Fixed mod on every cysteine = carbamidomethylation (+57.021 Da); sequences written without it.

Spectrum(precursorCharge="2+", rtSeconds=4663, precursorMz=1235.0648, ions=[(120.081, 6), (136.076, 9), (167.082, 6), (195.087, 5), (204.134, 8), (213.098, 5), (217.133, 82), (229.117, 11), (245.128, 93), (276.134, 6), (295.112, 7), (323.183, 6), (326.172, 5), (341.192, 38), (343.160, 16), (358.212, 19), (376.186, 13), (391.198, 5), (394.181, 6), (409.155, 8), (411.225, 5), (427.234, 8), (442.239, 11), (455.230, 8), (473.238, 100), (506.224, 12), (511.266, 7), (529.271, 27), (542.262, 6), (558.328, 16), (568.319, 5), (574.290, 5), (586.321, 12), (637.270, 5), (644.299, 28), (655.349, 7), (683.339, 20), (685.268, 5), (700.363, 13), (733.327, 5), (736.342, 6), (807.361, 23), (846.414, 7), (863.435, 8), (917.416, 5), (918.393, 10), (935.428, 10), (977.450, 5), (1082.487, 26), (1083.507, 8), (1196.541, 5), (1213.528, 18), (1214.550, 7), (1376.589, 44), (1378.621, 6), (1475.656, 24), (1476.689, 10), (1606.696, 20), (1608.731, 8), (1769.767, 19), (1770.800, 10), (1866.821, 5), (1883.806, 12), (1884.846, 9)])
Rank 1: PFIDLNYMVYMFQYDSTHGK
Match confidence: 0.99
Close rivals: none found
Monoisotopic mass: 2468.1181 Da
Precursor mass error: -1.2 ppm
Bond coverage: 16 of 19
From protein: Glyceraldehyde-3-phosphate dehydrogenase (GAPDH, P04406)
Location: 36-55
Taxon: Homo sapiens
Precursor neutral mass: 2468.115 Da
Order not shown by the fragments: P1-F2, F12-Q13, G19-K20
Assignments: y2 (204.134), y3 (341.192), y4 (442.239), y5 (529.271), y6 (644.299), y7 (807.361), y9 (1082.487), y10 (1213.528), y11 (1376.589), y12 (1475.656), y13 (1606.696), y14 (1769.767), y15 (1883.806), b2 (245.128), b3 (358.212), b4 (473.238), b5 (586.321), b6 (700.363), b7 (863.435), y3-H2O (323.183), y5-H2O (511.266), y8-H2O (917.416), y8-NH3 (918.393), b4-H2O (455.230), b6-NH3 (683.339), b8-NH3 (977.450), a2 (217.133), a5 (558.328), internal HG (195.087), internal ID (229.117), internal FQ (276.134), internal YM (295.112), internal DLN (343.160), internal FID (376.186), internal LNY (391.198), internal YMV (394.181), internal NYM (409.155), internal DLNY (506.224), immonium F (120.081), immonium Y (136.076)

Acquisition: Sample: Homo sapiens. Sample conditions: clinical group: histologically normal; time: adult; material: monocytes; extract: basic reversed-phase peptide fractionation; method: basic reversed-phase fractionation, LTQ Orbitrap Elite; fraction: 06. Acquired with HCD fragmentation.